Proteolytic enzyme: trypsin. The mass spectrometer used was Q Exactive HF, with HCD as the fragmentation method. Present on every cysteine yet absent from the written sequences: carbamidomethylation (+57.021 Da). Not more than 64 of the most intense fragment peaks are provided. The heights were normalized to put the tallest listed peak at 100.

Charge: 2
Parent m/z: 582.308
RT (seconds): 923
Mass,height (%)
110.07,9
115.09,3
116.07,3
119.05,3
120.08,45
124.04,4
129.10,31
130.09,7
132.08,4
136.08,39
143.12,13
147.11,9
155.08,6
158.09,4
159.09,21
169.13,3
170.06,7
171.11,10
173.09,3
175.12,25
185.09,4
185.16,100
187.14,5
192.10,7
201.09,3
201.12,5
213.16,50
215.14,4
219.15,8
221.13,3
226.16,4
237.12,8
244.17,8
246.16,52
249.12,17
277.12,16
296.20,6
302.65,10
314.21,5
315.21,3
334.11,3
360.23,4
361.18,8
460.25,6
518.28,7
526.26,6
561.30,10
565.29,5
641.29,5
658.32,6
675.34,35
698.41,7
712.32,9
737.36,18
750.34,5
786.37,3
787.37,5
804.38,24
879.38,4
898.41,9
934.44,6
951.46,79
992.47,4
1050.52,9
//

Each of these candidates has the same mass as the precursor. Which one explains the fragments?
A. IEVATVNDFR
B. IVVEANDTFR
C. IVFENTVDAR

C
Per candidate, the matched b and y ions number 2 for A, 4 for B and 11 for C.

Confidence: confident
Assignments:
- 185.16: a2
- 951.46: y8
- 246.16: y2
- 213.16: b2
- 120.08: imm. F
- 675.34: y6
- 175.12: y1
- 804.38: y7
- 249.12: FE-CO internal
- 277.12: FE internal
- 561.30: y5
- 1050.52: y9
- 361.18: y3
- 460.25: y4
- 934.44: y8-NH3
- 658.32: y6-NH3
- 201.12: TV internal
- 158.09: y1-NH3
- 360.23: b3
- 786.37: y7-H2O